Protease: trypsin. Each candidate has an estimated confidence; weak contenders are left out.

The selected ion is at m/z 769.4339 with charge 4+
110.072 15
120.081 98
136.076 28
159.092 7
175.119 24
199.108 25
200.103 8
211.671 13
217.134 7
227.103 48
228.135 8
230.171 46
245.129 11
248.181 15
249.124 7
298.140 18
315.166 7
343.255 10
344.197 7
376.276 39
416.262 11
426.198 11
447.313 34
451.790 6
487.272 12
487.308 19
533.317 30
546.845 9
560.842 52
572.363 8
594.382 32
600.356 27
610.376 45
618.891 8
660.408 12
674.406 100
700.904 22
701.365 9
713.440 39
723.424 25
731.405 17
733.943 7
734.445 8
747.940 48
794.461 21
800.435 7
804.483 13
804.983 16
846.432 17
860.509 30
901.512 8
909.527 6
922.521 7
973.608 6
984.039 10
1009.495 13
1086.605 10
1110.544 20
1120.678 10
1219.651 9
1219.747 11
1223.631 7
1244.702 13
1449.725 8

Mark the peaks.
  120.081 Imm-F
  199.108 int TP
  200.103 int AQ
  227.103 int PE
  228.135 int VQ
  230.171 cleaved tag
  249.124 int FT
  298.140 int PEA
  376.276 y1
  426.198 int PEAQ
  447.313 y2
  451.790 b4(2+)
  487.308 b5(2+)
  560.842 b6(2+)
  594.382 y3
  610.376 b7(2+)
  674.406 b8(2+)
  723.424 y4
  747.940 b9(2+)
  794.461 y5
  804.483 b10(2+)
  804.983 b10(2+) isotope
  922.521 y6
  973.608 b5
  1120.678 b6
  1219.651 y9
  1219.747 b7

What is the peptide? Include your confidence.
1. (tmt)-K(tmt)VSEAFVQFLFTPEAQAEFAK(tmt) (prob. 99%)

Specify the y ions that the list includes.
y1, y2, y3, y4, y5, y6 and y9.

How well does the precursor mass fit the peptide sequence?
The computed m/z is 769.4347; the error is therefore -1.0 ppm.